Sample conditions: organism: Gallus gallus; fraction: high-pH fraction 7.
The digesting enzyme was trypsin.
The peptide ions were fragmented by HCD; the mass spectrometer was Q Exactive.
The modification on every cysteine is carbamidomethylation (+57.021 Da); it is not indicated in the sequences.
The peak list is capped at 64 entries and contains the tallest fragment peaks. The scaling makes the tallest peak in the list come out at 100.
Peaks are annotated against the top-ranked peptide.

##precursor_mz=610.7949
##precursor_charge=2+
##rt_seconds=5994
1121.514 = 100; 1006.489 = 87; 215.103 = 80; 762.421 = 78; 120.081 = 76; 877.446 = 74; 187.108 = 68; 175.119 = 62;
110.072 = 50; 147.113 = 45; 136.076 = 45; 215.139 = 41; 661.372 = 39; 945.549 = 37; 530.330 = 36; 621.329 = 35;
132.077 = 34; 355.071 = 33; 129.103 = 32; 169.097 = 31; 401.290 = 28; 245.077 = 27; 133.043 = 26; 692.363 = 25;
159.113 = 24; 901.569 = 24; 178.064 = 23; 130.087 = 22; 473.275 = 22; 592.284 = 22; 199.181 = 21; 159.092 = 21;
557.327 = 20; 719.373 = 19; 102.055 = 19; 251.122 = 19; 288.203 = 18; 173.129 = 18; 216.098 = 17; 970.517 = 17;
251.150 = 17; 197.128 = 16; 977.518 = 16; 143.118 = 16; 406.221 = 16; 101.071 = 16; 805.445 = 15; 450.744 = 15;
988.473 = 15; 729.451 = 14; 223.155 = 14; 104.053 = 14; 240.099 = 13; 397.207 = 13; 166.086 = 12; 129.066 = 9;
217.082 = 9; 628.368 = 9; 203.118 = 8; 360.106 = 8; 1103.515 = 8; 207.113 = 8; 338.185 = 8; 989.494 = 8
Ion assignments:
m/z 175.119: y1 +R
m/z 288.203: y2 +I
m/z 401.290: y3 +L
m/z 530.330: y4 +E
m/z 661.372: y5 +M
m/z 762.421: y6 +T
m/z 877.446: y7 +D
m/z 1006.489: y8 +E
m/z 1121.514: y9 +D
m/z 215.103: b2 +VD
m/z 988.473: y8-H2O
m/z 1103.515: y9-H2O
m/z 187.108: a2
m/z 360.106: int(DED)
m/z 102.055: imm(E)
m/z 104.053: imm(M)
Top candidate: VDEDTMELIR
Posterior probability: 0.99
Theoretical neutral mass: 1219.5755 Da
Precursor error: -0.2 ppm
Matched intensity: 40%
Cleavages seen: 9 of 9
Organism: Gallus gallus
Residues whose order the peaks leave open: none